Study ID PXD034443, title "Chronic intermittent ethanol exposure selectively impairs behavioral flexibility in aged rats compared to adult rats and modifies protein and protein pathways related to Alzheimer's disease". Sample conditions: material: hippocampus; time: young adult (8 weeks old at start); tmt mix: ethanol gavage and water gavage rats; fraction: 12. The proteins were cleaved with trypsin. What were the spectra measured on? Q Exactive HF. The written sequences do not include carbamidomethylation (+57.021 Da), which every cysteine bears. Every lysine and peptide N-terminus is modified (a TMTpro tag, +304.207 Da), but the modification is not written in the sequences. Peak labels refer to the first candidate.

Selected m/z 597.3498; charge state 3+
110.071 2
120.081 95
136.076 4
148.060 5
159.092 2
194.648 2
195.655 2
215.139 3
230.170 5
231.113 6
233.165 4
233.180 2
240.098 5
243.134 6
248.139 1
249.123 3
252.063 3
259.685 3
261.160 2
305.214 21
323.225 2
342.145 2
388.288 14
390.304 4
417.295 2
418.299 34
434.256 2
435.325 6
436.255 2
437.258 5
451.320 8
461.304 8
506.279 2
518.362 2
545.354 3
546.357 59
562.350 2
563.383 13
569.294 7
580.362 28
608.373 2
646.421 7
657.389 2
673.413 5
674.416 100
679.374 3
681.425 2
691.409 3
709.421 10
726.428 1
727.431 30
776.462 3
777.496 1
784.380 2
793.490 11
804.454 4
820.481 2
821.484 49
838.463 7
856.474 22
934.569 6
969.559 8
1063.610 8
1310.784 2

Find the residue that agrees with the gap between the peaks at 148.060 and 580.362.
They sit 432.302 apart, and that matches lysine (K) with a TMTpro tag (residue mass 432.302).

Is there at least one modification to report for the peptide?
Modifications to report: none.

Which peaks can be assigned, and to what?
y1 +E (148.060); y2 +K (580.362); y3 +F (727.431); y4 +E (856.474); y5 +L (969.559); b1 +L (418.299); b2 +Q (546.357); b3 +Q (674.416); b4 +F (821.484); b5 +L (934.569); b6 +E (1063.610); y2-18 (562.350); y3-18 (709.421); y4-18 (838.463); b3-17 (657.389); b4-17 (804.454); a1 (390.304); a2 (518.362); a3 (646.421); a4 (793.490); internal-LE-28 (215.139); internal-FL-28 (233.165); internal-LE (243.134); internal-FL (261.160); imm. F (120.081); tag ion (305.214)

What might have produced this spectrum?
LQQFLEFKE
Conf.: 99%
Next best: none

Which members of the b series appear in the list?
b1, b2, b3, b4, b5 and b6.